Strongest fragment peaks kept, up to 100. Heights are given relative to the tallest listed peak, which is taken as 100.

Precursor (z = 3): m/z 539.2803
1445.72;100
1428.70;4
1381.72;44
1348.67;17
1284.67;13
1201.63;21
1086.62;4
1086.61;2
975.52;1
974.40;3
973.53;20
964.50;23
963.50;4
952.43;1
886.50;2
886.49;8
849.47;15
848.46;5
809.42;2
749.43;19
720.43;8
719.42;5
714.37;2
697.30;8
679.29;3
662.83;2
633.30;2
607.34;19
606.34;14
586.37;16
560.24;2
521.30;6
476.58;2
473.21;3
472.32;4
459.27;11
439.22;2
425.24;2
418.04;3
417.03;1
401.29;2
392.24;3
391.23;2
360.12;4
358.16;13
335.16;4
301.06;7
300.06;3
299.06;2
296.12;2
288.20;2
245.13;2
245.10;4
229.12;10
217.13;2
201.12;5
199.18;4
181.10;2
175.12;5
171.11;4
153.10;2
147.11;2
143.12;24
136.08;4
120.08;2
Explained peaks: 175.12 y1, 288.20 y2, 401.29 y3, 472.32 y4, 586.37 y5, 749.43 y6, 886.49 y7, 973.53 y8, 1086.61 y9, 1201.63 y10, 1348.67 y11, 1445.72 y12, 171.11 b2, 1284.67 y11-CH4SO, 1381.72 y12-CH4SO, 1428.70 y12-NH3, 714.37 y12-H2O 2+, 153.10 b2-H2O, 143.12 a2, 201.12 internal IS, 229.12 internal DI, 245.10 internal PM[+15.9949], 360.12 internal PM[+15.9949]D, 473.21 internal IPM[+15.9949]D, 560.24 internal PM[+15.9949]DIS, 697.30 internal PM[+15.9949]DISH, 136.08 immonium Y
Proposed peptides:
* GIPM[+15.9949]DISHYNALLR, secure, 99%
Modified residues: oxidation on M4
Chemical formula: C71H114N20O21S
Error: +0.2 ppm
Intensity explained: 65%
Backbone bonds with an ion: 12 of 13
Observed mass: 1614.819 Da

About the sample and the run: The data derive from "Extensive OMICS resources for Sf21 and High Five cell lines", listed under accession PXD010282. The study covers Spodoptera frugiperda and Trichoplusia ni. Cell pellets lysed by sonication in RapiGest, reduced/alkylated, TCA precipitated, LysC/trypsin digested, HLB desalted, offline high-pH RP fractionation into 10 pooled fractions; nanoLC-MS/MS DDA HCD on Orbitrap Fusion Lumos. Conditions of this sample: strain: High Five; material: cells; extract: tryptic peptides, high pH reversed-phase prefractionated; method: MaxQuant Andromeda peak list, HCD FTMS. Proteolysis was carried out with trypsin. Multiply charged fragments may be listed at their singly charged m/z, since the data were charge-deconvoluted.